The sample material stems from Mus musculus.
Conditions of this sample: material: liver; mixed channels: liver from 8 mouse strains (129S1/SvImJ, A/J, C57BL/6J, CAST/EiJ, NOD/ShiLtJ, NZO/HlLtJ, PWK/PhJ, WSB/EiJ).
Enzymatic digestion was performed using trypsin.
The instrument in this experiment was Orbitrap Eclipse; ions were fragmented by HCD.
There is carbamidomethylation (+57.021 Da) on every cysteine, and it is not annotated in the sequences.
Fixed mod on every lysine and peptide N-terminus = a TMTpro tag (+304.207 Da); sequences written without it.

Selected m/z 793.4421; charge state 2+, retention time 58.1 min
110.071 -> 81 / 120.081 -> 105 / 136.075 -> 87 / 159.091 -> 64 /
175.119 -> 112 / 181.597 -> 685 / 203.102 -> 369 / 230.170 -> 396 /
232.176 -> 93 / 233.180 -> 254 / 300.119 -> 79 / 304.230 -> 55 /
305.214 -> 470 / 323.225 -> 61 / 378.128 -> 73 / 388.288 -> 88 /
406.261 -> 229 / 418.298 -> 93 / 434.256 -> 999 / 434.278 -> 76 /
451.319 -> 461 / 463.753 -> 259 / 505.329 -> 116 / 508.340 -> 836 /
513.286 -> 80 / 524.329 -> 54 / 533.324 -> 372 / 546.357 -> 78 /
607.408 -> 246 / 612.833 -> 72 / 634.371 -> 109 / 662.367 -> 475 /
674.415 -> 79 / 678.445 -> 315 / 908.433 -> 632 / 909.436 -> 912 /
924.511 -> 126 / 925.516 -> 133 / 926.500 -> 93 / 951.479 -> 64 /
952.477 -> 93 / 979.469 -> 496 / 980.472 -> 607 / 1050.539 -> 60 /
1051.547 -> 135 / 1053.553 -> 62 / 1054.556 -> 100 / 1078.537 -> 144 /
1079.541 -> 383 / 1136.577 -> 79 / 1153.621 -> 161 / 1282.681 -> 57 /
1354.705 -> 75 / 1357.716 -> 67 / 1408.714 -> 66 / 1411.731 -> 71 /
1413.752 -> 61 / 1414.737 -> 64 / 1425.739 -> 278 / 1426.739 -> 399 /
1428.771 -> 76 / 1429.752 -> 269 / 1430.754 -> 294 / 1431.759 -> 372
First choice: EVEMDAVGK
Probability correct: 99%
Modified residues: only the fixed ones | Calculated mass: 1584.8678 Da | Precursor error: +1.1 ppm | Matched intensity: 48% | Backbone bonds with an ion: 7 of 8 | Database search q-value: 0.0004 | Protein: Carbamoyl-phosphate synthase [ammonia], mitochondrial (Cps1, Q8C196) | Species: Mus musculus | Precursor neutral mass: 1584.870 Da | Order not fixed by the main ion series: M4-D5
Ion assignments: 434.256 = b1 | 508.340 = y2 | 908.433 = b5 | 980.472 = b6 iso1 | 979.469 = b6 | 662.367 = b3 | 305.214 = intact tag | 451.319 = y1 | 533.324 = b2 | 678.445 = y4 | 607.408 = y3 | 406.261 = a1 | 1078.537 = b7 | 925.516 = y6 iso1 | 924.511 = y6 | 505.329 = a2 | 634.371 = a3 | 951.479 = a6 | 1053.553 = y7 | 1050.539 = a7